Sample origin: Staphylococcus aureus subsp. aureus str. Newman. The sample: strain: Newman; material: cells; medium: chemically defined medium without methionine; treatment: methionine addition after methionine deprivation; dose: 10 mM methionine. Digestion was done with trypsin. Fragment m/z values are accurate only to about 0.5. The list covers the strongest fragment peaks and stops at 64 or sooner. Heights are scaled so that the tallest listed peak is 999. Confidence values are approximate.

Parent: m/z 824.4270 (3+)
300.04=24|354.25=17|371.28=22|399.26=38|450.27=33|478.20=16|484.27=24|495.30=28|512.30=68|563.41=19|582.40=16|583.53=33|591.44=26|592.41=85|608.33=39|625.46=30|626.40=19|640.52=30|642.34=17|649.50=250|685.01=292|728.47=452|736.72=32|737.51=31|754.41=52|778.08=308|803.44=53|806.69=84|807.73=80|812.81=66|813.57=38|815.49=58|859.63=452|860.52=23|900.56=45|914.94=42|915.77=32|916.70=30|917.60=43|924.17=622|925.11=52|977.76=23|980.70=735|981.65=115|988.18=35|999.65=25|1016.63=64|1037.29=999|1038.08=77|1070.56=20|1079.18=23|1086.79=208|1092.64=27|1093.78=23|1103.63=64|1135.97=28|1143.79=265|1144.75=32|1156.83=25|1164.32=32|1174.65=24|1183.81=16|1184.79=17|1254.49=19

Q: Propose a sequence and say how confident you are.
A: GQNVLLEYVSANPTGDLHIGHAR[+10.0083]
Match confidence: very high
Not ruled out: none in contention

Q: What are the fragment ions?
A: 399.26 (b4+) | 450.27 (y4+) | 495.30 (b5-NH3+) | 512.30 (b5+) | 563.41 (y5+) | 592.41 (y11++) | 608.33 (b6-NH3+) | 625.46 (b6+) | 649.50 (y12++) | 685.01 (y13++) | 728.47 (y14++) | 754.41 (b7+) | 778.08 (y15++) | 859.63 (y16++) | 900.56 (b8-NH3+) | 917.60 (b8+) | 924.17 (y17++) | 980.70 (y18++) | 999.65 (b9-NH3+) | 1016.63 (b9+) | 1037.29 (y19++) | 1086.79 (y20++ or y10+) | 1103.63 (b10+) | 1143.79 (y21++) | 1174.65 (b11+) | 1183.81 (y11+)

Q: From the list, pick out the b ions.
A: b4, b5, b6, b7, b8, b9, b10 and b11.

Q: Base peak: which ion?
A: The peak at m/z 1037.29 is y19++: the last 19 residues (LLEYVSANPTGDLHIGHAR), charge 2+.